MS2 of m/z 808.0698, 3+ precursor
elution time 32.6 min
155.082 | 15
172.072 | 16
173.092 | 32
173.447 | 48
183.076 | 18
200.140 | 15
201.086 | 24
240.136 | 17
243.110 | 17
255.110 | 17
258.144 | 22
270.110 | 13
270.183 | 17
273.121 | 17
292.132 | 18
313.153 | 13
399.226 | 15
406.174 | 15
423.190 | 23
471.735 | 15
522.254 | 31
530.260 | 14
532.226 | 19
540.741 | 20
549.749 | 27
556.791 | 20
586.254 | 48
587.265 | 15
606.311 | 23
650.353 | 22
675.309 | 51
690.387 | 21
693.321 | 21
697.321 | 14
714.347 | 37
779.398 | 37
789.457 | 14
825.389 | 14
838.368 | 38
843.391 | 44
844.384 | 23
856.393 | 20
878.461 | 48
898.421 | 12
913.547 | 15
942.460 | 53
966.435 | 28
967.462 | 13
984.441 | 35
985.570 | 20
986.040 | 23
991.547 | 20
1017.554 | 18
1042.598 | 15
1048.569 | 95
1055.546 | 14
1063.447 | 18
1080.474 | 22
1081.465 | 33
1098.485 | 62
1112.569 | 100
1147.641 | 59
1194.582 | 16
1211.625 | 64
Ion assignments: y3 423.190, y4 586.254, y5 714.347, y6 843.391, y7 942.460, y7²⁺ 471.735, y8 1055.546, y9 1112.569, y9²⁺ 556.791, y10 1211.625, y10²⁺ 606.311, b2 201.086, b5 530.260, b6 693.321, b7 856.393, b8 984.441, b9 1098.485, b9²⁺ 549.749, y2-H2O 258.144, y4-CH4SO 522.254, y5-CH4SO 650.353, y5-NH3 697.321, y6-CH4SO 779.398, y6-H2O 825.389, y7-CH4SO 878.461, y8-CH4SO 991.547, y9-CH4SO 1048.569, y10-CH4SO 1147.641, b2-H2O 183.076, b3-H2O 270.110, b6-H2O 675.309, b7-H2O 838.368, b8-H2O 966.435, b9-H2O 1080.474, b9-NH3 1081.465, b9-H2O²⁺ 540.741, a2 173.092, QN internal 243.110, ASN-H2O internal 255.110, IVG internal 270.183, ASN internal 273.121, YQ internal 292.132, GIVE internal 399.226, YQN internal 406.174
Peptide call: EASNKYYQNIVGIVEKYM[Oxidation]EK
ID confidence: 0.99
Lower-ranked matches: -
Calculated monoisotopic mass: 2421.1886 Da
Matched intensity: 79%
Cleavages seen: 14 of 19
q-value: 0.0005
Protein match: Pyruvate:ferredoxin oxidoreductase (pfo, Q183B6)
Location: 230-249
Species: Clostridioides difficile
Order not shown by the fragments: E1-A2, S3-K5, M18-K20

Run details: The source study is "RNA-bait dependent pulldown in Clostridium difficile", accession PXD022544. Source species: Clostridioides difficile 630. Sample conditions: strain: 630; material: cell lysate; extract: RNA-bait pull-down eluate (streptavidin beads). Peptides were produced with trypsin as the protease. Recorded with HCD fragmentation (instrument: Orbitrap Fusion).